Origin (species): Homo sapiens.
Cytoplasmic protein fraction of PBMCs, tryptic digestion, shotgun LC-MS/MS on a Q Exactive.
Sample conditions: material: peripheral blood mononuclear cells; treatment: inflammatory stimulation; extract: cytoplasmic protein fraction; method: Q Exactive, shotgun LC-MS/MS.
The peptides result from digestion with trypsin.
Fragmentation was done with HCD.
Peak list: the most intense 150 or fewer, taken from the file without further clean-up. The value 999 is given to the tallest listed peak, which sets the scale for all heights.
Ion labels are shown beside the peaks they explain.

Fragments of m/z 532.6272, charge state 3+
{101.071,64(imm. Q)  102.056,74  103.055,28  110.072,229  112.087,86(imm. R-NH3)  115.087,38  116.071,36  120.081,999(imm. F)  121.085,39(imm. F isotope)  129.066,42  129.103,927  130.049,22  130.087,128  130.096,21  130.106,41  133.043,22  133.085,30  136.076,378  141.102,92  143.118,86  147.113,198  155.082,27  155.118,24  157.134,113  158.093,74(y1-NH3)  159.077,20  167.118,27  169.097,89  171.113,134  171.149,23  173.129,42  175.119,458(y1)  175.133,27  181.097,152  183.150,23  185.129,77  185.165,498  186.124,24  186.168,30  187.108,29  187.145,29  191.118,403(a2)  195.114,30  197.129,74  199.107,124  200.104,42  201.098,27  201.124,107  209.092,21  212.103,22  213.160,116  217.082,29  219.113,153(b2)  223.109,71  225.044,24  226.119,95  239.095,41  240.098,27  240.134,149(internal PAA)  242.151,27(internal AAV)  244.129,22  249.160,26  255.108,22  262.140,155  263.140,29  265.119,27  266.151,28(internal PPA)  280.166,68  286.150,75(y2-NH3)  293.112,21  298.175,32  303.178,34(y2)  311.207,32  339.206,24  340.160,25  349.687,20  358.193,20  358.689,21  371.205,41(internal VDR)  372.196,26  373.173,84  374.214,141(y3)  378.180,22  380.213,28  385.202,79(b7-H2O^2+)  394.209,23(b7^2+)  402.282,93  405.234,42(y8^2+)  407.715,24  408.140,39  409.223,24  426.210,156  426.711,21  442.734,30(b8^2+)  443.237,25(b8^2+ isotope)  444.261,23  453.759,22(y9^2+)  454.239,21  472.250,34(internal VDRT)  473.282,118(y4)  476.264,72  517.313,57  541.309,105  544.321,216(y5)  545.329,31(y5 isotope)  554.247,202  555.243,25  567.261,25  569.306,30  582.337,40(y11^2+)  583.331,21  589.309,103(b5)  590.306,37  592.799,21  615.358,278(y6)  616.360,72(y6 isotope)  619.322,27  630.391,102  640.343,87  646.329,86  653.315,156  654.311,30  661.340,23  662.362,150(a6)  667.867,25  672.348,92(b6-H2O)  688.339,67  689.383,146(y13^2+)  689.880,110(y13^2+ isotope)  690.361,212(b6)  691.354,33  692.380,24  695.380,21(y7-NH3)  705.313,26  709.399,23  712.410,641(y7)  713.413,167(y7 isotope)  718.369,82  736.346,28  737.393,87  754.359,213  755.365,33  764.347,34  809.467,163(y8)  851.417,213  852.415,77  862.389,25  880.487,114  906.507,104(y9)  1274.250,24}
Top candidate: AFVDRTPPPAAVAQR (very strong)
PTMs: none | Chemical formula: C71H114N22O20 | Calculated monoisotopic mass: 1594.8580 Da | Mass error: +1.1 ppm | Cleavages seen: 12 of 14 | Protein: Tight junction-associated protein 1 (TJAP1, Q5JTD0) | Residues: 417-431 | Measured neutral mass: 1594.860 Da | Stretches of unproven order: A1-F2, V3-D4